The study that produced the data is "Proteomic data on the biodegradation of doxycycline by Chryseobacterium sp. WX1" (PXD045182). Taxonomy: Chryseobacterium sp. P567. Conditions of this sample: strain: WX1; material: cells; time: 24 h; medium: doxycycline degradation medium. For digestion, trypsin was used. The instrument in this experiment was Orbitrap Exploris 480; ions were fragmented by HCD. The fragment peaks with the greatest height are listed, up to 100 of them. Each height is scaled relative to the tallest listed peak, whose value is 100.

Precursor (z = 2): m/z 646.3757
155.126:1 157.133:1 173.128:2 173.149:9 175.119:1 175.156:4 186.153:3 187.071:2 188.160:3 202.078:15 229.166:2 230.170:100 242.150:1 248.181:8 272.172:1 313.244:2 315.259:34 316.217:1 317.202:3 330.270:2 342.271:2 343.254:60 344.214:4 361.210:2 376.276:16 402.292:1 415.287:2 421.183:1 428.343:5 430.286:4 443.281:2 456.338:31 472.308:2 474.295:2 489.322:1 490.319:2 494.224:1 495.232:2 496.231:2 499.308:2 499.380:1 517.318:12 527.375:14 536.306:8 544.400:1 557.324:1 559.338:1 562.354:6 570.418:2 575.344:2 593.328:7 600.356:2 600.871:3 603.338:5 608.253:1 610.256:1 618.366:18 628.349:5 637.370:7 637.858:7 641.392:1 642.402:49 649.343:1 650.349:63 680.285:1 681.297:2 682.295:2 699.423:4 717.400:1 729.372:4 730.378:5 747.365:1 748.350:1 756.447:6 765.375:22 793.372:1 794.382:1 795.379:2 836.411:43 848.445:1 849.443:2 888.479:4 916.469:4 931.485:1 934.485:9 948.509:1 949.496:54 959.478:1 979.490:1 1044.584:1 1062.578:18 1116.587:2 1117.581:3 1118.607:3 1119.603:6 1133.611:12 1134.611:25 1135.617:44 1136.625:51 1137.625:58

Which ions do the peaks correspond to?
* 376.276 = y1 +K(+229.16)
* 536.306 = y2 +C(+57.02)
* 593.328 = y3 +G
* 650.349 = y4 +G
* 765.375 = y5 +D
* 836.411 = y6 +A
* 949.496 = y7 +I
* 343.254 = b1 +(+229.16)-I
* 456.338 = b2 +I
* 527.375 = b3 +A
* 642.402 = b4 +D
* 699.423 = b5 +G
* 756.447 = b6 +G
* 916.469 = b7 +C(+57.02)
* 747.365 = y5-H2O
* 748.350 = y5-NH3
* 931.485 = y7-H2O
* 315.259 = a1
* 428.343 = a2
* 499.380 = a3
* 888.479 = a7
* 637.370 = precursor-H2O 2+
* 637.858 = precursor-NH3 2+
* 187.071 = internal AD
* 230.170 = intact tag

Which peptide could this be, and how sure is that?
1. (+229.16)-IIADGGC(+57.02)K(+229.16) - 0.99

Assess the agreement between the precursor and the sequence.
The mass error is -0.2 ppm, as the calculated m/z is 646.3759.

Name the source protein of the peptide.
GMP reductase (guaC, A0AAD0YX90, Chryseobacterium indologenes), residues 216 to 223 (shared; other genes: 1).